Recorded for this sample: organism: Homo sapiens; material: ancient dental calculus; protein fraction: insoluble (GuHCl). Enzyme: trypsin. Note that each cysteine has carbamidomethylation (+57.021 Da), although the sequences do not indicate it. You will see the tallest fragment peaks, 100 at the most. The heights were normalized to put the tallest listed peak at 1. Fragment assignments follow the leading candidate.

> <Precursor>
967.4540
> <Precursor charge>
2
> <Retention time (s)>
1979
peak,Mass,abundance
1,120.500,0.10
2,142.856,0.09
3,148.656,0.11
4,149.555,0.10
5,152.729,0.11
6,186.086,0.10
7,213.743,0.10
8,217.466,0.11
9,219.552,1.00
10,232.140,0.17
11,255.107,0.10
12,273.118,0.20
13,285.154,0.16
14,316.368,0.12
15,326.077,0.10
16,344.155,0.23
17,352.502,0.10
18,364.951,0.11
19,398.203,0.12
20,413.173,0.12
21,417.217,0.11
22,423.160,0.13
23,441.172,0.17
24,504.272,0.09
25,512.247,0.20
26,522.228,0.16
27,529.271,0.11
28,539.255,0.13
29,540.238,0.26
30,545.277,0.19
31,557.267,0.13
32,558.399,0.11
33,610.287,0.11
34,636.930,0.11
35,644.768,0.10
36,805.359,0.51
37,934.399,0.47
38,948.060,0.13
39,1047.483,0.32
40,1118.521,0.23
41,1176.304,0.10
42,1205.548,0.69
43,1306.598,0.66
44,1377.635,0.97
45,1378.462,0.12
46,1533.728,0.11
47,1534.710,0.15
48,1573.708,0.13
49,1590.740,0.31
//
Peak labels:
ion	m/z
y2	232.140
y4	417.217
y5	545.277
y7	805.359
y8	934.399
y9	1047.483
y10	1118.521
y11	1205.548
y12	1306.598
y13	1377.635
y15	1533.728
y16	1590.740
b3	273.118
b4	344.155
b7	557.267
y16-NH3	1573.708
b3-H2O	255.107
b6-NH3	441.172
b7-H2O	539.255
b7-NH3	540.238
b8-H2O	610.287
a7	529.271
int(NA)	186.086
int(AGGV)	285.154
Candidates, best first:
* ASNAGGVATSALEMEQNAGR (confidence 99%)
Molecular formula: C76H128N26O31S
Explained intensity: 64%
Neutral mass: 1932.893 Da
Order not shown by the fragments: A1-N3, G6-V7, M14-E15, N17-A18, G19-R20